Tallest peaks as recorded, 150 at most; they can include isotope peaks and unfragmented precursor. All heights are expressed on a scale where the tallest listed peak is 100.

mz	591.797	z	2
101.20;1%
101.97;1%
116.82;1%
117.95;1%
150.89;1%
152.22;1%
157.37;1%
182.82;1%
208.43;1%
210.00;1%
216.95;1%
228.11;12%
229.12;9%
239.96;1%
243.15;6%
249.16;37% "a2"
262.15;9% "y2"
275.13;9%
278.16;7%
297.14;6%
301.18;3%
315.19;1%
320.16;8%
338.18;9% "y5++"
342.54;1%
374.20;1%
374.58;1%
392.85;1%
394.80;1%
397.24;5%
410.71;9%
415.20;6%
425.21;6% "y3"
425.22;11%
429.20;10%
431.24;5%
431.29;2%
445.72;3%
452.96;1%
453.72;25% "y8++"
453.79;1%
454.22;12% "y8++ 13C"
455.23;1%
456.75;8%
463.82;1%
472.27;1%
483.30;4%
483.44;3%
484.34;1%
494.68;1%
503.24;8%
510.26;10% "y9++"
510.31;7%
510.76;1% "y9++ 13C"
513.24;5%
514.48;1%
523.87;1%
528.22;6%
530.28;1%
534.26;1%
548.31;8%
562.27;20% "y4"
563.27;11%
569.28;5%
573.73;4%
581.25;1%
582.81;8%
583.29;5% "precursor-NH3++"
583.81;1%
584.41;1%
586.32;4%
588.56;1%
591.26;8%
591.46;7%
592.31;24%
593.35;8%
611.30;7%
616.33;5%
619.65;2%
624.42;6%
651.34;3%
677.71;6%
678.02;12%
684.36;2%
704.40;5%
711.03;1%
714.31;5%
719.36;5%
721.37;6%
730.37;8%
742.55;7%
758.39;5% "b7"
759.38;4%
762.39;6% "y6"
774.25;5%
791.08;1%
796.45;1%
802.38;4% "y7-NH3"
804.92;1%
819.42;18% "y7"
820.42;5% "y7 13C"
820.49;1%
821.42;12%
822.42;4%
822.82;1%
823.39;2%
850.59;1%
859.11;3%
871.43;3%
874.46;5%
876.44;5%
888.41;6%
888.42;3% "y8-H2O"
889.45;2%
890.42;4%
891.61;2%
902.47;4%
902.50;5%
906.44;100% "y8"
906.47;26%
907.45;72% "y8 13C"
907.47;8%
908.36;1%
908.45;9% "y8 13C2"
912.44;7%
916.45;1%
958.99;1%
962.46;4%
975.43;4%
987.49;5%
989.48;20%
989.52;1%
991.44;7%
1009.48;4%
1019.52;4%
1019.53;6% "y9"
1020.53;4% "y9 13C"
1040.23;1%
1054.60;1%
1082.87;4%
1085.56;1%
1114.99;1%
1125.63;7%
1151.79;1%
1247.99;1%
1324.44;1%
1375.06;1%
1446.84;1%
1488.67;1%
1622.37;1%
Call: YISGSIHYSR
Conf.: almost certain, 99%
Also possible: none close
Molecular formula: C53H79N15O16; Explained intensity: 41%; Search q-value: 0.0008; From protein: Beta-galactosidase (GLB1, P16278); Location: 50-59

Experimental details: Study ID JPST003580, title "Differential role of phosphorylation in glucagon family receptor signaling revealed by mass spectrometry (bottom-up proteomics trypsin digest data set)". Material from Homo sapiens was analysed. Sample conditions: strain: FreeStyle 293-F; material: cells; treatment: vehicle (DMSO); time: 10 min. The protease here was trypsin.